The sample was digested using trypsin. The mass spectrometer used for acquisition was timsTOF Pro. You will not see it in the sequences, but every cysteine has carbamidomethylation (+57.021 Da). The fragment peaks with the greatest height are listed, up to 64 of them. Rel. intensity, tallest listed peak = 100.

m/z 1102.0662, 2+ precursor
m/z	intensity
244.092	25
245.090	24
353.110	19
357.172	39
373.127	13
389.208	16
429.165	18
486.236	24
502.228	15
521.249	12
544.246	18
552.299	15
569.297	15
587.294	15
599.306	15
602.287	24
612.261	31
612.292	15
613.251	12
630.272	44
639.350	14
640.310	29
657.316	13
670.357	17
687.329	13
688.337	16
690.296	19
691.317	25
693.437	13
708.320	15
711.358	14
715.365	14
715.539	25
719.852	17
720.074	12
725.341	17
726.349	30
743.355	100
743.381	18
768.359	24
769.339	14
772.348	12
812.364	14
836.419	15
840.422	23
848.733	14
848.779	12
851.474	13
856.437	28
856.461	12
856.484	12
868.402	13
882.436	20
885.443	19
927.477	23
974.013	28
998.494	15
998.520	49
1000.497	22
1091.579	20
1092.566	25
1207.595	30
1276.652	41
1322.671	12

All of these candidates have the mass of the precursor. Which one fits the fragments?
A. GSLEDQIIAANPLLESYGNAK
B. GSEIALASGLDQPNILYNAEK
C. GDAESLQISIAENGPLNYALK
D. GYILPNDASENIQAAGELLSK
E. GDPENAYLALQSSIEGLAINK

Answer: A

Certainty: 0.99
Explained peaks: 389.208 y4, 612.261 b6-H2O, 613.251 b6-NH3, 630.272 b6, 715.365 a7, 725.341 b7-H2O, 743.355 b7, 768.359 y7, 851.474 y16++, 856.437 b8, 927.477 b9, 998.520 b10, 1091.579 y10, 1276.652 y12, 1322.671 b13